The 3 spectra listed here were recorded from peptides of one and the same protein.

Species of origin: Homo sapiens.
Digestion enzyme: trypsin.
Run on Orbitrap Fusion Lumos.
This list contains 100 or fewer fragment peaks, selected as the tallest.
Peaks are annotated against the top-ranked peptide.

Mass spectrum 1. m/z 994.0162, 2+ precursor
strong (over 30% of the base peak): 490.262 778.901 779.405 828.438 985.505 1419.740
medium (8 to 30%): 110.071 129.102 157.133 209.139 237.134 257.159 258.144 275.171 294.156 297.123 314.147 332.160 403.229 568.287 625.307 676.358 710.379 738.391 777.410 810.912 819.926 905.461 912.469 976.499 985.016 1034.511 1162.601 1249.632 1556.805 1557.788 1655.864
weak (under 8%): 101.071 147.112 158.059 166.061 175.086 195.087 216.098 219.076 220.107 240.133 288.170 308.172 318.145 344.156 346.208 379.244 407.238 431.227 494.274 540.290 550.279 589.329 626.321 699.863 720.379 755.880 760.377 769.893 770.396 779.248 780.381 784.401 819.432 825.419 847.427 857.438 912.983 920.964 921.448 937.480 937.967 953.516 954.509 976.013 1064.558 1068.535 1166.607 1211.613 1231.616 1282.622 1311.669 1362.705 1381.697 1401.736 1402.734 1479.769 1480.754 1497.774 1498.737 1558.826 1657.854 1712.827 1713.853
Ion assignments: 147.11 (y1 +K), 275.17 (y2 +Q), 346.21 (y3 +A), 403.23 (y4 +G), 490.26 (y5 +S), 589.33 (y6 +V), 676.36 (y7 +S), 777.41 (y8 +T), 905.46 (y9 +Q), 1034.51 (y10 +E), 1162.60 (y11 +K), 1249.63 (y12 +S), 1362.71 (y13 +L), 1419.74 (y14 +G), 710.38 (y14²⁺), 1556.81 (y15 +H), 778.90 (y15²⁺), 1655.86 (y16 +V), 828.44 (y16²⁺), 937.48 (y17²⁺ +W[+31.9898]), 332.16 (b2 +LW[+31.9898]), 431.23 (b3 +V), 568.29 (b4 +H), 625.31 (b5 +G), 738.39 (b6 +L), 825.42 (b7 +S), 953.52 (b8 +K), 1311.67 (b11 +EQT), 699.86 (b12²⁺ +S), 1497.77 (b13 +V), 920.96 (b17²⁺), 129.10 (y1-H2O), 257.16 (y2-H2O), 258.14 (y2-NH3), 760.38 (y8-NH3), 1231.62 (y12-H2O), 1401.74 (y14-H2O), 1402.73 (y14-NH3), 769.89 (y15-H2O²⁺), 770.40 (y15-NH3²⁺), 819.43 (y16-H2O²⁺), 819.93 (y16-NH3²⁺), 314.15 (b2-H2O), 550.28 (b4-H2O), 720.38 (b6-H2O), 1064.56 (b9-H2O), 1479.77 (b13-H2O), 1480.75 (b13-NH3), 784.40 (b14-NH3²⁺), 540.29 (a4), 985.02 (prec-H2O²⁺), 985.51 (prec-NH3²⁺), 195.09 (internal HG), 209.14 (internal VH-CO), 216.10 (internal SGA), 237.13 (internal VH), 294.16 (internal VHG), 308.17 (internal HGL), 318.15 (internal W[+31.9898]V), 344.16 (internal SGAQ), 407.24 (internal VHGL), 101.07 (immonium Q), 110.07 (immonium H), 779.41 (y15²⁺+i)
Best candidate: LW[+31.9898]VHGLSKEQTSVSGAQK (prob. 0.90)

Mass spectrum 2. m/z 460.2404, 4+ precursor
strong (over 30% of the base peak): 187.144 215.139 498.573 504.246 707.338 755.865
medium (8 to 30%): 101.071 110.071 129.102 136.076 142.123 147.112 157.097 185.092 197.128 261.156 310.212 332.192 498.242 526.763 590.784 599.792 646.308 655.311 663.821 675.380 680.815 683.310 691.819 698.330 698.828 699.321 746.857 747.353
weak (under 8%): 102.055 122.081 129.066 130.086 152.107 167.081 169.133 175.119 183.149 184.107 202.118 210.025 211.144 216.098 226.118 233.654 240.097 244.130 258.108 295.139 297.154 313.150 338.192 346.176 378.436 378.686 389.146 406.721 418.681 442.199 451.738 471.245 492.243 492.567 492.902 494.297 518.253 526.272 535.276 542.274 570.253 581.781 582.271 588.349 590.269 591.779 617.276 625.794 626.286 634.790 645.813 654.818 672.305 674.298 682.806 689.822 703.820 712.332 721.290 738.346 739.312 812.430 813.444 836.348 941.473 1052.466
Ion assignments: 147.11 (y1 +K), 261.16 (y2 +N), 332.19 (y3 +A), 588.35 (y5 +QK), 675.38 (y6 +S), 338.19 (y6²⁺), 812.43 (y7 +H), 406.72 (y7²⁺), 941.47 (y8 +E), 471.25 (y8²⁺), 535.28 (y9²⁺ +Q), 599.79 (y10²⁺ +E), 663.82 (y11²⁺ +Q), 707.34 (y12²⁺ +S), 755.87 (y13²⁺ +P), 504.25 (y13³⁺), 378.44 (y13⁴⁺), 215.14 (b2 +IT), 129.10 (y1-H2O), 130.09 (y1-NH3), 244.13 (y2-NH3), 526.27 (y9-H2O²⁺), 526.76 (y9-NH3²⁺), 590.78 (y10-H2O²⁺), 654.82 (y11-H2O²⁺), 655.31 (y11-NH3²⁺), 698.33 (y12-H2O²⁺), 698.83 (y12-NH3²⁺), 746.86 (y13-H2O²⁺), 747.35 (y13-NH3²⁺), 197.13 (b2-H2O), 310.21 (b3-H2O), 494.30 (b5-H2O), 187.14 (a2), 157.10 (internal PS-CO), 167.08 (internal PS-H2O), 183.15 (internal IP-CO), 185.09 (internal PS), 211.14 (internal IP), 216.10 (internal SQ), 240.10 (internal QE-H2O), 258.11 (internal QE), 295.14 (internal PSQ-H2O), 313.15 (internal PSQ), 570.25 (internal PSQEQ), 101.07 (immonium Q), 102.06 (immonium E), 110.07 (immonium H), 378.69 (y13⁴⁺+i)
Best candidate: ITIPSQEQEHSQKANK (prob. 0.99)

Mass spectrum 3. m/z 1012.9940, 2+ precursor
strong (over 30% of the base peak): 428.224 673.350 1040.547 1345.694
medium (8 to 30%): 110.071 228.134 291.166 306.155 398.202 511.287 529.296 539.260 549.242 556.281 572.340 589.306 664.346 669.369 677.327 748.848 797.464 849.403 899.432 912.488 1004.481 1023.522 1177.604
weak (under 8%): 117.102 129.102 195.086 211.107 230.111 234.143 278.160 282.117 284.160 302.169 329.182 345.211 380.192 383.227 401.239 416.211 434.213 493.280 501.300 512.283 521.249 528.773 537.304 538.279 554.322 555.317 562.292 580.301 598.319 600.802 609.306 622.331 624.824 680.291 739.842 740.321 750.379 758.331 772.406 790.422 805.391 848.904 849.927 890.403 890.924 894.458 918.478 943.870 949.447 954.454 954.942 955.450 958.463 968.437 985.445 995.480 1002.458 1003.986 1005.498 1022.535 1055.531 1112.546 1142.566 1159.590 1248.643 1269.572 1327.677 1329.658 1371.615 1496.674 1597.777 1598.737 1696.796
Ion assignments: 234.14 (y2 +SK), 291.17 (y3 +G), 428.22 (y4 +H), 556.28 (y5 +Q), 669.37 (y6 +L), 797.46 (y7 +K), 912.49 (y8 +D), 1040.55 (y9 +Q), 1177.60 (y10 +H), 589.31 (y10²⁺), 1248.64 (y11 +A), 624.82 (y11²⁺), 1345.69 (y12 +P), 673.35 (y12²⁺), 748.85 (y13²⁺ +C[+47.9847]), 805.39 (y14²⁺ +L), 1696.80 (y15 +S), 848.90 (y15²⁺), 899.43 (y16²⁺ +T), 228.13 (b2 +VQ), 329.18 (b3 +T), 416.21 (b4 +S), 529.30 (b5 +L), 680.29 (b6 +C[+47.9847]), 985.45 (b9 +PAH), 129.10 (y1-H2O), 539.26 (y5-NH3), 1022.54 (y9-H2O), 1023.52 (y9-NH3), 1159.59 (y10-H2O), 580.30 (y10-H2O²⁺), 1327.68 (y12-H2O), 664.35 (y12-H2O²⁺), 739.84 (y13-H2O²⁺), 890.92 (y16-NH3²⁺), 954.45 (y17-H2O²⁺), 954.94 (y17-NH3²⁺), 211.11 (b2-NH3), 398.20 (b4-H2O), 511.29 (b5-H2O), 501.30 (a5), 1003.99 (prec-H2O²⁺), 1004.48 (prec-NH3²⁺), 195.09 (internal HG), 230.11 (internal QT), 282.12 (internal HGS), 284.16 (internal TSL-H2O), 302.17 (internal TSL), 306.16 (internal PAH), 434.21 (internal PAHQ), 549.24 (internal PAHQD), 110.07 (immonium H), 849.40 (y15²⁺+i), 955.45 (y17-NH3²⁺+i)
Best candidate: VQTSLC[+47.9847]PAHQDKLQHGSK (prob. 0.90)

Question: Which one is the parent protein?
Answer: Semenogelin-1 (SEMG1, P04279).

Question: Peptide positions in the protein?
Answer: LWVHGLSKEQTSVSGAQK (166-183), VQTSLCPAHQDKLQHGSK (234-251), ITIPSQEQEHSQKANK (330-345).

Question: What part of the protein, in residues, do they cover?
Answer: Of the 462 residues in the protein, the peptides cover 52, or 11%.